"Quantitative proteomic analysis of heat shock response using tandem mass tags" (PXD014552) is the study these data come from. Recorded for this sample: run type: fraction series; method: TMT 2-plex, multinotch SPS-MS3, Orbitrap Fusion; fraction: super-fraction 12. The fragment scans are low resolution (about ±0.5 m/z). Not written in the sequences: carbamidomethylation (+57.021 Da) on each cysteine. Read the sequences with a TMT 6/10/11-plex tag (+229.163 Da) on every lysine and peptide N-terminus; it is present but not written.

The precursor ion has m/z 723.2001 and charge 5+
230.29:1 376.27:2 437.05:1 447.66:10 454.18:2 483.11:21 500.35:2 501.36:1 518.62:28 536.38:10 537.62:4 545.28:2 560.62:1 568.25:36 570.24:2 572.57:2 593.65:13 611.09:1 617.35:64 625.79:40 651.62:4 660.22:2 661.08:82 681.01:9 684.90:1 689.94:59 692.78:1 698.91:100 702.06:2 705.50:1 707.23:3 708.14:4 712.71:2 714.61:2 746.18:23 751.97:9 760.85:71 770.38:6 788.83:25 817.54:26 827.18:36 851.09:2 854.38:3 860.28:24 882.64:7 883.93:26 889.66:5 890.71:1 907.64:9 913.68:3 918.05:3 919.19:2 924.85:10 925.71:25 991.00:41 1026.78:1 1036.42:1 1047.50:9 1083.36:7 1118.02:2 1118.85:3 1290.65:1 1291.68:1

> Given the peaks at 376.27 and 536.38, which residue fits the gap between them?
The observed gap, 160.11, agrees with the residue mass of cysteine (C) with carbamidomethylation, 160.03.

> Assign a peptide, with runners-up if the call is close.
VKADRDESSPYAAMLAAQDVAAKCK
Probability correct: 99%

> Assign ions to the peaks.
376.27	y1
447.66	y3++
483.11	y4++
518.62	y5++
536.38	y2
568.25	y6++
572.57	b6++
593.65	b12+++
617.35	b13+++
625.79	y7++
661.08	b14+++
751.97	y17+++
760.85	y10++
788.83	b18+++
827.18	b19+++
882.64	y12++
889.66	b12++
918.05	y13++
924.85	b13++
991.00	b14++
1047.50	b15++

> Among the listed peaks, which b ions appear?
b6, b12, b13, b14, b15, b18 and b19.

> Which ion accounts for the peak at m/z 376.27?
Assignment for m/z 376.27: y1, i.e. the last residue (K), charge 1+.

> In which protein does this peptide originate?
Small ribosomal subunit protein uS11A (RPS14A, P06367), residues 48 to 72 (other genes whose proteins hold it: 1).

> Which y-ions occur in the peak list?
y1, y2, y3, y4, y5, y6, y7, y10, y12, y13 and y17.